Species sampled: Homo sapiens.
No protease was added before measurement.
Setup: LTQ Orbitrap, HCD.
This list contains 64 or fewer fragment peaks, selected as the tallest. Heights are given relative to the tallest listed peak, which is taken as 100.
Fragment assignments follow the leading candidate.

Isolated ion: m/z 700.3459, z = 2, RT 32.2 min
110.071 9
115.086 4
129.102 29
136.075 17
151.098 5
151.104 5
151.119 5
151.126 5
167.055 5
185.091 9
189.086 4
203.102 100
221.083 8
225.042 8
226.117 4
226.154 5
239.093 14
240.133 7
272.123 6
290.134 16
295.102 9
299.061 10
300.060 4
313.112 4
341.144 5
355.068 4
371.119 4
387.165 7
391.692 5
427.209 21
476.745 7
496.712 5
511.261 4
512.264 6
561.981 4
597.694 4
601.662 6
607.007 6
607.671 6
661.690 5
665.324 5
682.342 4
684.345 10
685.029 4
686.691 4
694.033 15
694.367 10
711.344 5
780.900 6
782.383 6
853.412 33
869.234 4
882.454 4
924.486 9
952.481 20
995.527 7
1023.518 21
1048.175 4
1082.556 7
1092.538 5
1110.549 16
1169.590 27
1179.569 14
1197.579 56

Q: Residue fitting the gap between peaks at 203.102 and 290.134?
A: The interval measures 87.032 and matches serine (S), residue mass 87.032.

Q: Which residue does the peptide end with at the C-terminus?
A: Serine (S).

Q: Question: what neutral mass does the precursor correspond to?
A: 1398.677 Da. Working: subtract the proton mass 1.00728 from the m/z, then multiply by 2.

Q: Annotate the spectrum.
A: 115.086 [a2]; 185.091 [y2-H2O]; 203.102 [y2]; 272.123 [b3]; 290.134 [y3]; 391.692 [b8²⁺]; 427.209 [b9²⁺]; 476.745 [b10²⁺]; 512.264 [b11²⁺]; 711.344 [b7]; 782.383 [b8]; 853.412 [b9]; 924.486 [a10]; 952.481 [b10]; 995.527 [a11]; 1023.518 [b11]; 1082.556 [a12]; 1092.538 [b12-H2O]; 1110.549 [b12]; 1169.590 [a13]; 1179.569 [b13-H2O]; 1197.579 [b13]

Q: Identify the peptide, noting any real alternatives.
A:
#1 AAERPGEAAVASSPS (0.99)

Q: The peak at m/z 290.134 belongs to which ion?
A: The ion y3 accounts for m/z 290.134: the last 3 residues (SPS), charge 1+.